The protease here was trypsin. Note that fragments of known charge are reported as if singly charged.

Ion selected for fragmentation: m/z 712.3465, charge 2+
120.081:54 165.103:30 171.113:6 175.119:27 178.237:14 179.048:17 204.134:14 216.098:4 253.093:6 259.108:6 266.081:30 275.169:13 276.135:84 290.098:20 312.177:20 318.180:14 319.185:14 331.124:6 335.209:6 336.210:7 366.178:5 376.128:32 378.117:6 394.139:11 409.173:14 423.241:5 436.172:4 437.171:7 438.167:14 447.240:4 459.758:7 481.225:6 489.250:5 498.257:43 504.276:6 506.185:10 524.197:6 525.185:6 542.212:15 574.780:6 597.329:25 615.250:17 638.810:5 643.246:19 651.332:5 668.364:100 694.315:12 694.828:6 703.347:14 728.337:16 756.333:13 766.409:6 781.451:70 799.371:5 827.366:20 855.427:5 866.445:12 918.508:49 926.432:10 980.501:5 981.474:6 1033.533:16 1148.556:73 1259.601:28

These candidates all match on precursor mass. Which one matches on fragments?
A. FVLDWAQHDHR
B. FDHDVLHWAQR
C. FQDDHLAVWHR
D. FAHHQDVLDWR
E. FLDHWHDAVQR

C fits best. For the b and y ions, the match counts are 3 for A, 2 for B, 18 for C, 2 for D and 2 for E.

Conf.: very strong
Annotation: 668.364 [y5], 276.135 [b2], 1148.556 [y9], 781.451 [y6], 120.081 [immonium F], 918.508 [y7], 498.257 [y3], 1259.601 [y10-NH3], 175.119 [y1], 597.329 [y4], 312.177 [y2], 827.366 [b7], 643.246 [b5], 615.250 [a5], 728.337 [a6], 1033.533 [y8], 703.347 [precursor-H2O 2+], 756.333 [b6], 506.185 [b4], 926.432 [b8], 459.758 [y7 2+], 259.108 [b2-NH3], 574.780 [y9 2+], 481.225 [y3-NH3], 171.113 [int. AV], 253.093 [int. DH], 651.332 [y5-NH3], 799.371 [a7], 638.810 [y10 2+], 366.178 [int. DHL]